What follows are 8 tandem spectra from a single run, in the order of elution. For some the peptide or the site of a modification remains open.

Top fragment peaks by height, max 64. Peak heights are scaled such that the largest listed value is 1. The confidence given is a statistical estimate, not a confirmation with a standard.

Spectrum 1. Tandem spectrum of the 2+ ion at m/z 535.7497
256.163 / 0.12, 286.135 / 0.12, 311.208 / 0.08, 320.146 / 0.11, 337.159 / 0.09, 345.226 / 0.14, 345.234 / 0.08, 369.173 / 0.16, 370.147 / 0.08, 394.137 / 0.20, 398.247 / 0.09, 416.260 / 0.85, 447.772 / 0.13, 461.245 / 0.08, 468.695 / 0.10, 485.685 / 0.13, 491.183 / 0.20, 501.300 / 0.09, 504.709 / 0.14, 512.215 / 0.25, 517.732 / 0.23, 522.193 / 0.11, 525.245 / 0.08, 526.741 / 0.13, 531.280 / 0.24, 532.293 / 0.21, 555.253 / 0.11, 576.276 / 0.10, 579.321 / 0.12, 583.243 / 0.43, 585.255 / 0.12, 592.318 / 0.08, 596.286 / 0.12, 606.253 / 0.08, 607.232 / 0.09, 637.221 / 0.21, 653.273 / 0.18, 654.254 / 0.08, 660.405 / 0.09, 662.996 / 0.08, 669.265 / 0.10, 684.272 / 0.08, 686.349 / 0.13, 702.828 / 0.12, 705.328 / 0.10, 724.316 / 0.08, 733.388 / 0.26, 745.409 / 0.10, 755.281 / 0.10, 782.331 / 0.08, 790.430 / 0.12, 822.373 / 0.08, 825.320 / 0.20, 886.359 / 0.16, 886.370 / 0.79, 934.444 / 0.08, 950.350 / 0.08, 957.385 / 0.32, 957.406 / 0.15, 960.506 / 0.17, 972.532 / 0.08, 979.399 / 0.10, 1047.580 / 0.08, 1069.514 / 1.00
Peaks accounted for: y3 +GIR = 345.226; y4 +A = 416.260; y5 +D = 531.280; y8 +AME[+23.9581] = 886.370; y9 +A = 957.406; b3 +IAA = 256.163; y4-H2O = 398.247; b5-H2O = 522.193; b6-H2O = 637.221; parent-H2O++ = 526.741
Best match: IAAMEDAGIR and an aluminium ion in place of three protons (+23.958 Da), position not fixed by the fragments, very likely, 90%

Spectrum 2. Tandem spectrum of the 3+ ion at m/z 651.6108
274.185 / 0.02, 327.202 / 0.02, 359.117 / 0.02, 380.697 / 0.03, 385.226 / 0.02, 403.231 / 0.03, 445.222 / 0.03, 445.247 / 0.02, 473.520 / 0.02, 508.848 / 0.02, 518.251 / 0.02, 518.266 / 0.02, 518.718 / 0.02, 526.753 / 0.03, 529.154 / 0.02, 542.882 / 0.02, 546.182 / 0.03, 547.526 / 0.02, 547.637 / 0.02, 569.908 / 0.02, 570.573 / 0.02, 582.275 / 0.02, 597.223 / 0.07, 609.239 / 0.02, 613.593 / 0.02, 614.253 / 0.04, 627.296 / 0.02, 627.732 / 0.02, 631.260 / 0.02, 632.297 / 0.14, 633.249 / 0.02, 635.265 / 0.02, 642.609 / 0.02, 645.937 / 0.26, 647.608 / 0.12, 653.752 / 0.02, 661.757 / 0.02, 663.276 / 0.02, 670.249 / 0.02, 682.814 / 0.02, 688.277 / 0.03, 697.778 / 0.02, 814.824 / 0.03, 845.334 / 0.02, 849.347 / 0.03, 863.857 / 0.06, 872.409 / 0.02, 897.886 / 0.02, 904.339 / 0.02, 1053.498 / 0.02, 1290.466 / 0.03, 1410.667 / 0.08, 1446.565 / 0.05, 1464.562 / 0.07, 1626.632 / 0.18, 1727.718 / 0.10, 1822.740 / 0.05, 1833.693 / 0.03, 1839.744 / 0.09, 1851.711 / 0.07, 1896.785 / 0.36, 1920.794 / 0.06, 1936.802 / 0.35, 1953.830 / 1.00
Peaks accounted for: y2 +VR = 274.185; y3 +E = 403.231; y4 +D = 518.251; y5 +N = 632.297; y6++ +K = 380.697; y7++ +E = 445.222; y8++ +Y = 526.753; y13 = 1626.632; y13+++ = 542.882; y15 +NV = 1839.744; b3 +LNV = 327.202; y3-H2O = 385.226; y7-NH3 = 872.409; y15-NH3 = 1822.740; parent-NH3+++ = 645.937; internal-NDE = 359.117
Best match: LNVYASAEYEKNDEVR with an iron(III) ion in place of three protons (+52.911 Da); the site is not settled, very likely, 90%

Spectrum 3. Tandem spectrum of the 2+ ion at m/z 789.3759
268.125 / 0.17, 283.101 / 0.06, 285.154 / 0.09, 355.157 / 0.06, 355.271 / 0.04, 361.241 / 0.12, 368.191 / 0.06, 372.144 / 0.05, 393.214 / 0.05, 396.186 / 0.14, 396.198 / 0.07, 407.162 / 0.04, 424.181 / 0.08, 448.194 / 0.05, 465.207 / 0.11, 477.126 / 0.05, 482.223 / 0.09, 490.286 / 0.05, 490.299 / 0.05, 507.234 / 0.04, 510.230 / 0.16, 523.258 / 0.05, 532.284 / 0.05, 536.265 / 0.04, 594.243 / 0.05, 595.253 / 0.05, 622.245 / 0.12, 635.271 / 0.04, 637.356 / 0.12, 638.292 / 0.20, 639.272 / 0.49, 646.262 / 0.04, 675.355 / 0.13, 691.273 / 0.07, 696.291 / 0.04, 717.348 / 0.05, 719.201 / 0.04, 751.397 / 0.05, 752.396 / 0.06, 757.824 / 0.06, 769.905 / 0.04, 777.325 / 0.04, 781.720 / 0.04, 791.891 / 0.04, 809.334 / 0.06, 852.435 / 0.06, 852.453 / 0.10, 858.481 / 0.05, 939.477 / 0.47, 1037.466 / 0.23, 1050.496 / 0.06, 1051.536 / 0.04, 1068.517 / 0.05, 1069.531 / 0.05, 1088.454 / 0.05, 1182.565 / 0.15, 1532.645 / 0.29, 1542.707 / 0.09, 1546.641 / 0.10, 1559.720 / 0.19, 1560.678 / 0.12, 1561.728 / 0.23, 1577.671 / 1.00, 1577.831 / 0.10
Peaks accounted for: y3 +LTK = 361.241; y4 +E = 490.286; y5 +F = 637.356; y6 +N = 751.397; y8 +ST = 939.477; y9 +E = 1068.517; y10 +N = 1182.565; b3 +LN[-17.0265]G = 268.125; b4 +Q = 396.186; b5 +N = 510.230; b6 +E = 639.272; b10 = 1088.454; b6-NH3 = 622.245; b8-H2O = 809.334; a4 = 368.191; internal-N[-17.0265]GQ = 283.101
Best match: LN[-17.0265]GQNESTNFELTK, toss-up, 45%; or LNGQ[-17.0265]NESTNFELTK, long shot, 30%
Positional isomers that this scan does not fully resolve.

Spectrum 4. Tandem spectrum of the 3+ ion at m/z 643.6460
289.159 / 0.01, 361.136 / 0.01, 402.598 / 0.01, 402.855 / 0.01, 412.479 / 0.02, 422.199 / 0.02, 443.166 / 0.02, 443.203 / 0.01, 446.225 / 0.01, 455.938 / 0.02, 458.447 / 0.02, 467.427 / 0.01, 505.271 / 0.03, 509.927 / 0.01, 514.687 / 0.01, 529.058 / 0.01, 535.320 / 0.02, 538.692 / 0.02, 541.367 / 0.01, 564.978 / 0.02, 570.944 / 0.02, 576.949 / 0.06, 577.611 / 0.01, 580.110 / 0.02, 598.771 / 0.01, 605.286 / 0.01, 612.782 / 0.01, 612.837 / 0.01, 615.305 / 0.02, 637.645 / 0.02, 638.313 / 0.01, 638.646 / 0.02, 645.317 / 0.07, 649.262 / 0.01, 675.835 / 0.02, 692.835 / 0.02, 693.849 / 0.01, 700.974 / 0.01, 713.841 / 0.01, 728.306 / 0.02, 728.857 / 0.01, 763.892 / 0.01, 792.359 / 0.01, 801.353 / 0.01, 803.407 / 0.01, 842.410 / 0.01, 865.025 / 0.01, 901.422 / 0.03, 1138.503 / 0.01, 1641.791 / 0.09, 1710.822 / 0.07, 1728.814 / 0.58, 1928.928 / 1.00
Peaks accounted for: y5 = 505.271; y13++ = 692.835; y15++ +AA = 763.892; y16 +D = 1641.791; y17 +S = 1728.814; y17+++ = 576.949; b12++ = 612.782; y17-H2O = 1710.822; parent-H2O+++ = 637.645; parent = 1928.928
Best match: SISDAAVKGEEVSIPGFGK plus a calcium ion in place of two protons (+37.947 Da), site not determined, long shot, 20%; or YKGYGASANIGYDFGFAK, long shot, 5%
The evidence is split between these peptides.

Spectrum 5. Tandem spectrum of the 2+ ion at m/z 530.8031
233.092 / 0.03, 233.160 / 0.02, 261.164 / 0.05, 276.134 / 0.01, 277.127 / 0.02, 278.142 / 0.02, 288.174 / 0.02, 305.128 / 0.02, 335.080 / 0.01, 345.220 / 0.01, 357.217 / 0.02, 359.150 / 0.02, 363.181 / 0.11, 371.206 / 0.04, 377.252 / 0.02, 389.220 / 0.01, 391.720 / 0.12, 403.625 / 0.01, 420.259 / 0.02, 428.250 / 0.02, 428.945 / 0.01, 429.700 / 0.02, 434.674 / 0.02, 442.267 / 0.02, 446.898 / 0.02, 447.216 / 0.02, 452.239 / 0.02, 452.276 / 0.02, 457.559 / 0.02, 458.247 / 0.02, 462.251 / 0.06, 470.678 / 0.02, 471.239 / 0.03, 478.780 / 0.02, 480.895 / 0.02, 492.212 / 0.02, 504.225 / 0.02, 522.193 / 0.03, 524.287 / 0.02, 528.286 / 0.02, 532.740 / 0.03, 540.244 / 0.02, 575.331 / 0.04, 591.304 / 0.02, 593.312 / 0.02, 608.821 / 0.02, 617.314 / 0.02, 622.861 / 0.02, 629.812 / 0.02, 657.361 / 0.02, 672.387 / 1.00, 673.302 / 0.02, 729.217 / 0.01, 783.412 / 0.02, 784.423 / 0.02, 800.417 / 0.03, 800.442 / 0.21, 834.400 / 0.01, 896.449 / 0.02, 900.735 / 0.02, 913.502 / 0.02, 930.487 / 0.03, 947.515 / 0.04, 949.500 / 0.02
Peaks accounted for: y3 +GMR = 363.181; y4 +V = 462.251; y5 +L = 575.331; y5++ = 288.174; y6 +P = 672.387; y7 +Q = 800.442; y8 +F = 947.515; b2 +IF = 261.164; b3 +Q = 389.220; y7-NH3 = 783.412; y8-NH3 = 930.487; b3-H2O = 371.206; internal-FQ = 276.134
Best match: IFQPLVGMR, near certain, 99%
Formula: C49H81N13O11S
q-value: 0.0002

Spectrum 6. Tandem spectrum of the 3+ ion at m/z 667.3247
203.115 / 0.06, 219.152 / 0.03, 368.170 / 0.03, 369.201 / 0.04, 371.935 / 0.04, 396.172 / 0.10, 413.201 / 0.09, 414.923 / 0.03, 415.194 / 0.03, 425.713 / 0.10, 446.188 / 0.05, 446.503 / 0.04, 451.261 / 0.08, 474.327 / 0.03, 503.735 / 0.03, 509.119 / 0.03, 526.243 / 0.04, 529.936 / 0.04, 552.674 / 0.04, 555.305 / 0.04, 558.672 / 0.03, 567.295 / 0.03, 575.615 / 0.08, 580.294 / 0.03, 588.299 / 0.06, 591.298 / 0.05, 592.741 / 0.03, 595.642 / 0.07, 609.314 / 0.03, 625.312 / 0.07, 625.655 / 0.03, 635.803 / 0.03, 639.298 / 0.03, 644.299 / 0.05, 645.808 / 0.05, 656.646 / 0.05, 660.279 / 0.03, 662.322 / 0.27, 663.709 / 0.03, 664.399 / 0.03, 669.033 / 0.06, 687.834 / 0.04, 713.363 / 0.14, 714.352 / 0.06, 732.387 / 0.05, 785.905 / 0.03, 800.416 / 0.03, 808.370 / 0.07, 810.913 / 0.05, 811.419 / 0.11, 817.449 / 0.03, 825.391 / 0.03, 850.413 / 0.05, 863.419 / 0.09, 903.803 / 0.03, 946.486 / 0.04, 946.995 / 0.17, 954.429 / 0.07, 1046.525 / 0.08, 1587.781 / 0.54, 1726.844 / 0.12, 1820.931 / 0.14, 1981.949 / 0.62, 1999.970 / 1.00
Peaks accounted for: y3 +LYR = 451.261; y5 +FD = 713.363; y6 +H = 850.413; y6++ = 425.713; y8 +PV = 1046.525; y9++ +E = 588.299; y10++ +D = 645.808; y13 +PVT = 1587.781; y14+++ +H = 575.615; b3 +QFH = 413.201; b5 +PV = 609.314; b7 +TD = 825.391; b8 +E = 954.429; b9++ +P = 526.243; b11++ +VH = 644.299; b3-NH3 = 396.172; b5-H2O = 591.298; b7-NH3 = 808.370; b11-NH3++ = 635.803; parent = 1999.970; internal-PVTDEP = 639.298
Best match: QFHPVTDEPVHFDLYR, near certain, 99%
Formula: C93H130N24O26
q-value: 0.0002

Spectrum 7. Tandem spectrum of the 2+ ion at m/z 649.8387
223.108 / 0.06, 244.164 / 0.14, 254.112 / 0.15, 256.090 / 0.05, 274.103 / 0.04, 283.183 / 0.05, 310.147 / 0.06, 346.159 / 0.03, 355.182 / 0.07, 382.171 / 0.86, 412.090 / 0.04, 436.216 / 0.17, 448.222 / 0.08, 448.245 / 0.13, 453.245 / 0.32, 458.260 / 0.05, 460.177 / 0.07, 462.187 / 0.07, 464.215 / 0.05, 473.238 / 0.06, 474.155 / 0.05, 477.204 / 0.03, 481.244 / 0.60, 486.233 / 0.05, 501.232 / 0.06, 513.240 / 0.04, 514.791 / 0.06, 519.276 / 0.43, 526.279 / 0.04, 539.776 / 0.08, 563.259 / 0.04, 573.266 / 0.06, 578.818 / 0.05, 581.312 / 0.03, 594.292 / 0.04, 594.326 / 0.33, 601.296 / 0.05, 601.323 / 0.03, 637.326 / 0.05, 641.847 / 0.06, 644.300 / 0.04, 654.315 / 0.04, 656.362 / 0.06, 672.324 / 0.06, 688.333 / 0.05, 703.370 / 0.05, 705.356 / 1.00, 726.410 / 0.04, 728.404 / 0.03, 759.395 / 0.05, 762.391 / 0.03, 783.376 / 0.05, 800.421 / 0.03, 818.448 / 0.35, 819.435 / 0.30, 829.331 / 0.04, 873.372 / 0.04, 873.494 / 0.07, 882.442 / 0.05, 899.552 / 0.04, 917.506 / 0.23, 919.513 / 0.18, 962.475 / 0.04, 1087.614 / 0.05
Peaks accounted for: y4 = 448.245; y5 +A = 519.276; y6 +W = 705.356; y7 +I = 818.448; y8 +V = 917.506; b3 +VN[-17.0265]G = 254.112; b4 +Q = 382.171; b5 +V = 481.244; b6 +I = 594.326; y6-NH3 = 688.333; y7-H2O = 800.421; b5-NH3 = 464.215; b7-H2O = 762.391; a5 = 453.245; internal-ASD = 274.103
Best match: VN[-17.0265]GQVIWASDVK, likely, 70%

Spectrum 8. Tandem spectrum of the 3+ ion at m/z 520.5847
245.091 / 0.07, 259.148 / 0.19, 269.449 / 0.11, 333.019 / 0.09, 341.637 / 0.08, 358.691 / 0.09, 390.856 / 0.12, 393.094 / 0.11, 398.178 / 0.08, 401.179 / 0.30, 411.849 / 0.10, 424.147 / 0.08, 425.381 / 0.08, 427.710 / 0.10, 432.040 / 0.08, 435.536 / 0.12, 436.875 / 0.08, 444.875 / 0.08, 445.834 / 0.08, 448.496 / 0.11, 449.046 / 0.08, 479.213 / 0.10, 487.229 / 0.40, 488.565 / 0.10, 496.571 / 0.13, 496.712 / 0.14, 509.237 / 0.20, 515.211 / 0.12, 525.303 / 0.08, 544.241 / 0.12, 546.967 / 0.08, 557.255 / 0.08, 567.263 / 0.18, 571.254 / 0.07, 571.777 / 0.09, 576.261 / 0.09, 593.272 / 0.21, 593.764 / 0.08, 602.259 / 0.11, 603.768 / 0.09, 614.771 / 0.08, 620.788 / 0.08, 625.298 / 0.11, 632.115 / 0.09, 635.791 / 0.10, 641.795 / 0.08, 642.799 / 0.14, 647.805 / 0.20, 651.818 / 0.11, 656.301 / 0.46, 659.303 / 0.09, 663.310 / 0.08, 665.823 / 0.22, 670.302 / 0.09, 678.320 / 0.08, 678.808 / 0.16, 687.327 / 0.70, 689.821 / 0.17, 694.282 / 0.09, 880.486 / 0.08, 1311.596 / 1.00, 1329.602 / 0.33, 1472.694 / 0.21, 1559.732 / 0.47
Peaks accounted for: nothing assigned
Best match: unidentified

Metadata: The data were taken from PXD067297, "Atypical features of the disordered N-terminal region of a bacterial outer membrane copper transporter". Sample source (organism): Caulobacter vibrioides NA1000. Sample conditions: strain: NA1000; medium: PYE. Protease for the digest: trypsin. Instrument = timsTOF Pro.